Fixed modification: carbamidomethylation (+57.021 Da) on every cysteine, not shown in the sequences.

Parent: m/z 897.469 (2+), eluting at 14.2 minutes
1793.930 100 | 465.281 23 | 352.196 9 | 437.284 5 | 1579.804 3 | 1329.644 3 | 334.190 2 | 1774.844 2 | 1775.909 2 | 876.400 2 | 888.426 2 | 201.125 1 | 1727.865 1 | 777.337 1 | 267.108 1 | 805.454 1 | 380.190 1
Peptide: ITHIPSGVIVACQNER
Certainty: fairly confident
Theoretical neutral mass: 1792.9254 Da
Backbone bonds with an ion: 6 of 15
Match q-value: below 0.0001
Protein match: Peptide chain release factor 2 (prfB, B2UMD9)
Protein positions: 223-238
Protein's organism: Akkermansia muciniphila
Neutral mass: 1792.923 Da
Assignments: b3-H2O (334.190) | b3 (352.196) | a4 (437.284) | b4 (465.281) | y6 (777.337) | b8 (805.454) | y7 (876.400) | y12 (1329.644) | y14 (1579.804) | precursor (1793.930)

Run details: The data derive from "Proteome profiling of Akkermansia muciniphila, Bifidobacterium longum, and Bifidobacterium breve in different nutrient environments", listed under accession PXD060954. Source organism: Akkermansia muciniphila ATCC BAA-835. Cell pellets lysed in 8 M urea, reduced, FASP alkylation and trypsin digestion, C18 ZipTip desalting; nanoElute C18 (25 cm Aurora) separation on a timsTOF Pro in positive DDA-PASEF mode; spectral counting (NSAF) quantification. Protein cleavage by trypsin. Instrument | timsTOF Pro.